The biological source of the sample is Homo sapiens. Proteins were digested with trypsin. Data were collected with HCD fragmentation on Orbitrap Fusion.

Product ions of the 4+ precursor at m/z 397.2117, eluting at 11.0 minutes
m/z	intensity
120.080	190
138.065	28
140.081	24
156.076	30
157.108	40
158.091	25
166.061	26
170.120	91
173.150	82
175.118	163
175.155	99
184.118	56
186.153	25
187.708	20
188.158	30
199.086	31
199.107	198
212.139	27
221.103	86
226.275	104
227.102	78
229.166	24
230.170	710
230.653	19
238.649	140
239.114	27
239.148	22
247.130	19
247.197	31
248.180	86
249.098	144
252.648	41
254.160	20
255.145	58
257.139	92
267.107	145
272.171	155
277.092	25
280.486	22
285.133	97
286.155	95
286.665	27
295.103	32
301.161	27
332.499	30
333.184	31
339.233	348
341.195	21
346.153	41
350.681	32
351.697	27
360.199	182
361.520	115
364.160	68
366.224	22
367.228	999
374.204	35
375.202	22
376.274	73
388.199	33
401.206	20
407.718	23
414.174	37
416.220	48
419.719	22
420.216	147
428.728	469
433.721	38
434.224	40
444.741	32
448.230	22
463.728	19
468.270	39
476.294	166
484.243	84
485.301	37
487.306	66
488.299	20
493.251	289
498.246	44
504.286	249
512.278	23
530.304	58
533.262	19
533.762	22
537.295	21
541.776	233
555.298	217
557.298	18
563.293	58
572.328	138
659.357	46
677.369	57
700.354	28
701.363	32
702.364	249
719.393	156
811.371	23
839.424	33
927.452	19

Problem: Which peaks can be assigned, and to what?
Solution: 120.080 [imm. F] | 157.108 [y1-H2O] | 158.091 [y1-NH3] | 175.118 [y1] | 184.118 [b1++] | 199.107 [int(PE-CO)] | 227.102 [int(PE)] | 230.170 [tag ion] | 239.114 [int(EH-CO)] | 247.130 [y8++++] | 249.098 [int(EH-H2O)] | 252.648 [b2++] | 254.160 [y2-H2O] | 255.145 [y2-NH3] | 257.139 [int(HF-CO)] | 267.107 [int(EH)] | 272.171 [y2] | 285.133 [int(HF)] | 286.155 [y7+++] | 286.665 [y5++] | 301.161 [int(SGR)] | 339.233 [a1] | 346.153 [int(HPE-H2O)] | 360.199 [y6++] | 361.520 [y9+++] | 364.160 [int(HPE)] | 367.228 [b1] | 414.174 [int(EHF)] | 420.216 [y7-NH3++] | 428.728 [y7++] | 434.224 [b5++] | 448.230 [int(FSGR)] | 468.270 [y4-NH3] | 476.294 [a2] | 484.243 [y8-H2O++] | 493.251 [y8++] | 504.286 [b2] | 533.262 [y9-NH3++] | 533.762 [y9-NH3++ 13C] | 541.776 [y9++] | 555.298 [y5-NH3] | 572.328 [y5] | 702.364 [y6-NH3] | 719.393 [y6] | 839.424 [y7-NH3]

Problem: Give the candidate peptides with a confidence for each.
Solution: (tmt)-HHPEHFSGRPR, 99%